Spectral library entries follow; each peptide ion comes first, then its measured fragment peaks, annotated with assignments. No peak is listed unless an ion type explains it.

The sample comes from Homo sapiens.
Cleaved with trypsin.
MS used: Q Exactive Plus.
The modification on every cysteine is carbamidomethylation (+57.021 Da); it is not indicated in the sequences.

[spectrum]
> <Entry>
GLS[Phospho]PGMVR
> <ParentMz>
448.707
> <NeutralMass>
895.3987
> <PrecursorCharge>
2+
m/z rel_int annotation
143.118 465 a2
158.093 13 y1-NH3
171.112 139 b2
175.118 171 y1
240.134 209 b3-H3PO4
274.187 92 y2
280.154 473 y5²⁺
286.121 51 internal-PGM
314.665 628 y6-H3PO4²⁺
338.111 74 b3
405.227 336 y3
462.249 483 y4
542.273 62 y5-NH3
559.301 999 y5
628.323 350 y6-H3PO4
Confidence: very high, 99%